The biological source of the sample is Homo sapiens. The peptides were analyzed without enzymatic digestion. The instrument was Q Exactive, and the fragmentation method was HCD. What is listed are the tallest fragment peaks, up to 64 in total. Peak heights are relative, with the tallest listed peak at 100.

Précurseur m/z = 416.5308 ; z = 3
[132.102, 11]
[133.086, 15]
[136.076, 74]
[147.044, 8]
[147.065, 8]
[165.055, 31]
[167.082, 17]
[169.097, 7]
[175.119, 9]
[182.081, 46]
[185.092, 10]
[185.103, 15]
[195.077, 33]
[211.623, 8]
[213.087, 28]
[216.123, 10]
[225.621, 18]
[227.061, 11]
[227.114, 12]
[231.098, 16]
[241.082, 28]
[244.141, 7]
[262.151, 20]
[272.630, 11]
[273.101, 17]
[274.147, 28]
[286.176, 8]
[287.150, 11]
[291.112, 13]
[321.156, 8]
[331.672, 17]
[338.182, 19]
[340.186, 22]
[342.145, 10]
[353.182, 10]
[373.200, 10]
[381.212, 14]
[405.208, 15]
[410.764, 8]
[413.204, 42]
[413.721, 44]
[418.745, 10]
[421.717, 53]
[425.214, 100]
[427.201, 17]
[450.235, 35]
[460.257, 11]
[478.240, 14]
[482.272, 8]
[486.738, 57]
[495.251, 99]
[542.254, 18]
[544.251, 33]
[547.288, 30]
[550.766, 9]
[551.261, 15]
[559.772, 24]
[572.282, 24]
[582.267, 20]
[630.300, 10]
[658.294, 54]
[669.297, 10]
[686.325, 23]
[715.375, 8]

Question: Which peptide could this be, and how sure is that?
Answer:
1. EEFRNFSRY | 99%

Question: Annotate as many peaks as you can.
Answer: 136.076 -> immonium Y | 182.081 -> y1 | 231.098 -> a2 | 241.082 -> b2-H2O | 244.141 -> internal-SR | 272.630 -> b4-H2O++ | 321.156 -> y2-NH3 | 338.182 -> y2 | 413.204 -> y6-NH3++ | 421.717 -> y6++ | 425.214 -> y3 | 486.738 -> y7-NH3++ | 495.251 -> y7++ | 544.251 -> b4-H2O | 550.766 -> y8-H2O++ | 551.261 -> y8-NH3++ | 559.772 -> y8++ | 572.282 -> y4 | 658.294 -> b5-H2O | 669.297 -> y5-NH3 | 686.325 -> y5

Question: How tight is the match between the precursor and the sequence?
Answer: Calculated m/z 416.5316 implies an error of -2.0 ppm.

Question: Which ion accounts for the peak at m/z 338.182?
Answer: The peak at m/z 338.182 is y2: the last 2 residues (RY), charge 1+.

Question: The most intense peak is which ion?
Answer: You are looking at y3 at m/z 425.214, which corresponds to the last 3 residues (SRY), charge 1+.

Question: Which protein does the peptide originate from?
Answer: Lysine-specific demethylase 4A (KDM4A, O75164), residues 22 to 30.